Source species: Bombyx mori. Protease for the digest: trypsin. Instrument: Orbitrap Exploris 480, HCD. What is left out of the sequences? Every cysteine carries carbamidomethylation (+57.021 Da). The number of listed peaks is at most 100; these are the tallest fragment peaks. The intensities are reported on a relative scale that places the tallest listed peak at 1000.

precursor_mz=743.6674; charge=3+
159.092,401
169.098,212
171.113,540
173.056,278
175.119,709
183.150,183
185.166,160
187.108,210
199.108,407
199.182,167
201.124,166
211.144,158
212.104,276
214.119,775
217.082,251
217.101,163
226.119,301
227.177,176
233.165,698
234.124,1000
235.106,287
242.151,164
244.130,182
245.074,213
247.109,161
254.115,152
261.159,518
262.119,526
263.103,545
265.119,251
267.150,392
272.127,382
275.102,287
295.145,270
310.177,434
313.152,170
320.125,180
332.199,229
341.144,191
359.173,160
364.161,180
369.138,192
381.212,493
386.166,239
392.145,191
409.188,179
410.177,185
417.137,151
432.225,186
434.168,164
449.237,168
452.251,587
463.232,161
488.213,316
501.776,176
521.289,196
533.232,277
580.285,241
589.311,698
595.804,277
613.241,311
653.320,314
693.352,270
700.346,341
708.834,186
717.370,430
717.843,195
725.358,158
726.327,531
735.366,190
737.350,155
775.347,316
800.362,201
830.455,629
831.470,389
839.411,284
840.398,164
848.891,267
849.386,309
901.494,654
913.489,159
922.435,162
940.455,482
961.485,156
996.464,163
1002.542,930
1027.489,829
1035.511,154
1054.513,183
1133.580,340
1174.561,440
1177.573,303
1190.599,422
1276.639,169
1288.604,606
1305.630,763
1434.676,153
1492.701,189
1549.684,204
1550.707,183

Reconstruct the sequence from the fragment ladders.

The precursor at m/z 743.6674, charge 3+, has a neutral mass of 2227.980 Da.

Starting from water plus a proton (19.018), the y series reads from the C-terminus:
y2 310.177: +291.159 = a gap that could be K + Y
y3 381.212: +71.035 = A
y4 452.251: +71.039 = A
y5 589.311: +137.060 = H
y6 717.370: +128.059 = Q
y7 830.455: +113.085 = L/I
y8 901.494: +71.039 = A
y9 1002.542: +101.048 = T
y10 1133.580: +131.038 = M
y11 1190.599: +57.019 = G
y12 1305.630: +115.031 = tentatively D
y13 1434.676: +129.046 = E
y14 1549.684: +115.008 = D
Spacing between the final y ion and MH+: 679.30 = a stretch of undetermined residues

b series, read from the N-terminus, starting from a proton (1.007):
b2 173.056: +172.049 = a gap that could be D + G
b3 272.127: +99.071 = V
b4 386.166: +114.039 = N
b5 533.232: +147.066 = F

Between the cleavages of b 533.232 and y 1549.684, by the precursor mass: 147.08 = F

Partial sequence: <172.049>VNFFDE<115.031>GMTALQHAA<291.159>. Read L as L or I.

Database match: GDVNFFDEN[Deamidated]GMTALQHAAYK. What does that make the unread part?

172.049: GD, 172.048 by calculation
115.031: N[Deamidated], 115.027 by calculation
291.159: YK, 291.158 by calculation
Peptide mass: 2227.984 Da (calculated).

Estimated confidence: almost certain
Annotated peaks: 173.056 b2; 244.130 a3; 254.115 b3-H2O; 272.127 b3; 310.177 y2; 369.138 b4-NH3; 381.212 y3; 386.166 b4; 392.145 internal-FDE; 409.188 internal-NFF; 452.251 y4; 501.776 y9²⁺; 533.232 b5; 589.311 y5; 595.804 y11²⁺; 653.320 y12²⁺; 700.346 y6-NH3; 708.834 y13-H2O²⁺; 717.370 y6; 717.843 y13²⁺; 775.347 y14²⁺; 830.455 y7; 848.891 y15²⁺; 849.386 y15²⁺ M+1; 901.494 y8; 922.435 y16²⁺; 1002.542 y9; 1133.580 y10; 1190.599 y11; 1288.604 y12-NH3; 1305.630 y12; 1434.676 y13; 1549.684 y14